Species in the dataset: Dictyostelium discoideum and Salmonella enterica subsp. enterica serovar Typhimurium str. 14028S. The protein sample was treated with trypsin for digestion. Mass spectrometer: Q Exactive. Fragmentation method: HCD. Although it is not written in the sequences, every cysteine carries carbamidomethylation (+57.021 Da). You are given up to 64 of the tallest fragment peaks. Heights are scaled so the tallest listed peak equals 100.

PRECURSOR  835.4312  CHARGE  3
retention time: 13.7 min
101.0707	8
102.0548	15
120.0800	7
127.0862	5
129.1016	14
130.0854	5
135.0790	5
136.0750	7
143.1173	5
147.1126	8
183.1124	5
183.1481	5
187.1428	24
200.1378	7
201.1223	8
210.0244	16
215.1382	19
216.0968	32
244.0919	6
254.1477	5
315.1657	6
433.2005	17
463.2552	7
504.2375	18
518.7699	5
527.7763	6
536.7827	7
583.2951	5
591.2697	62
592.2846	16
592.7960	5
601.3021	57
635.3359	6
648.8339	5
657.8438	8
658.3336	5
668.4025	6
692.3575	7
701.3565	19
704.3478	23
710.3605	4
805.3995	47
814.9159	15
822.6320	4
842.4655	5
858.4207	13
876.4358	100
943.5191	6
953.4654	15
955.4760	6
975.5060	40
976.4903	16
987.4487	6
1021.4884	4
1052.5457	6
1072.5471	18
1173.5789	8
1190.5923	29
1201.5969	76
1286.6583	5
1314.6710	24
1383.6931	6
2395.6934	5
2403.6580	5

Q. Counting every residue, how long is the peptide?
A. A total of 24 residues.

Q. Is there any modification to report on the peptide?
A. No, none to report.

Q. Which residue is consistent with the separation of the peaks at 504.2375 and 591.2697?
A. The step is 87.0322; serine (S) has residue mass 87.0320 and matches it.

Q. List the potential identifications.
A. TISRPISSTEEISQVATISANGDK (confident)

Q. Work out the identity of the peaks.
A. y1 = 147.1126; y4 = 433.2005; y5 = 504.2375; y6 = 591.2697; y7 = 704.3478; y8 = 805.3995; y9 = 876.4358; y10 = 975.5060; y12 = 1190.5923; b2 = 215.1382; b6 = 668.4025; b8 = 842.4655; b9 = 943.5191; b10 = 1072.5471; b10²⁺ = 536.7827; b11 = 1201.5969; b11²⁺ = 601.3021; b12 = 1314.6710; b12²⁺ = 657.8438; b13²⁺ = 701.3565; b15²⁺ = 814.9159; y1-H2O = 129.1016; y1-NH3 = 130.0854; y9-H2O = 858.4207; y12-NH3 = 1173.5789; y13-NH3 = 1286.6583; b9-H2O²⁺ = 463.2552; b10-H2O²⁺ = 527.7763; b11-NH3²⁺ = 592.7960; b12-H2O²⁺ = 648.8339; b13-H2O = 1383.6931; b13-H2O²⁺ = 692.3575; a2 = 187.1428; int(IS-H2O) = 183.1124; int(IS) = 201.1223; int(SQ) = 216.0968; int(SQV) = 315.1657; imm. Q = 101.0707; imm. E = 102.0548